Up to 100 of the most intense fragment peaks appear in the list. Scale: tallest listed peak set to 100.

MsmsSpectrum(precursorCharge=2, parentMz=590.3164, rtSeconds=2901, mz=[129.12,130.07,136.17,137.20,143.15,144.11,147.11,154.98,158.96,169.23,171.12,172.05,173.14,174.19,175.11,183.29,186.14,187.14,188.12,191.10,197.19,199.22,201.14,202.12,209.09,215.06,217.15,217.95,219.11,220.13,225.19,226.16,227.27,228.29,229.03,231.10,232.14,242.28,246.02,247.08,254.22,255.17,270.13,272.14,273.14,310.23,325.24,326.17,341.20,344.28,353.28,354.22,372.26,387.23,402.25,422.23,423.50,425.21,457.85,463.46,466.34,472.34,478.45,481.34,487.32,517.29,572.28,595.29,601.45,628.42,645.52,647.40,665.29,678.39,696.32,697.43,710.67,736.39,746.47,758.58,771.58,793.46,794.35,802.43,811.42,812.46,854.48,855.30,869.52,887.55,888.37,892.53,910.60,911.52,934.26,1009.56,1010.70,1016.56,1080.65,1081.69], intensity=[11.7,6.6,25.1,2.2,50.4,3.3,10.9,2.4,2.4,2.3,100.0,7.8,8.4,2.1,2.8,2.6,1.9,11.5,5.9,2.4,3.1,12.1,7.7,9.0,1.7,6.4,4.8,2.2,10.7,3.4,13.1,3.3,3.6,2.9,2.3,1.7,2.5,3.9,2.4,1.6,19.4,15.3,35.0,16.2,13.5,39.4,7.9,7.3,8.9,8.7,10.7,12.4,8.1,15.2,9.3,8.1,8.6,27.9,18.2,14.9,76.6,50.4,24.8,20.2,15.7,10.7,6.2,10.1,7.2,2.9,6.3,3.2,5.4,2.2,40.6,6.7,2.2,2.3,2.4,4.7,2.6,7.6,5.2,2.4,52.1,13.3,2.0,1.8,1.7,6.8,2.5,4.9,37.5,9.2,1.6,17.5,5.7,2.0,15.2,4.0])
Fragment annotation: 171.12 b(2); 466.34 b(5)-H2O; 811.42 y(7); 143.15 a(2); 696.32 y(6); 310.23 y(2); 910.60 y(8); 270.13 b(3); 425.21 y(3); 136.17 imm Y; 1009.56 y(9); 1080.65 y(10); 812.46 y(7) 13C; 129.12 y(1)-H2O; 147.11 y(1); 595.29 y(5); 911.52 y(8) 13C; 341.20 a(4); 793.46 y(7)-H2O; 697.43 y(6) 13C; 1010.70 y(9) 13C; 892.53 y(8)-H2O; 1081.69 y(10) 13C; 242.28 a(3); 678.39 y(6)-H2O
ID: VAVVDTGIDYK
Assignment confidence: 0.99
Mass error: -0.0 ppm
Explained intensity: 53%
From protein: Minor extracellular protease vpr (FOXG_14564, A0A0J9WTI6)
Residues: 155-165
Stretches of unproven order: G7-I8

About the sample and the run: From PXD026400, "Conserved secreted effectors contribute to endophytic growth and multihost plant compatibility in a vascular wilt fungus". The sample material stems from Fusarium oxysporum f. sp. lycopersici 4287. Sample details: strain: 4287; extract: secreted proteins, 3 kDa cutoff concentrate, in-gel trypsin digest. Protease: trypsin. Mass spectrometer: LTQ Orbitrap Elite. Low-resolution MS/MS; allow 0.5 m/z on fragment masses.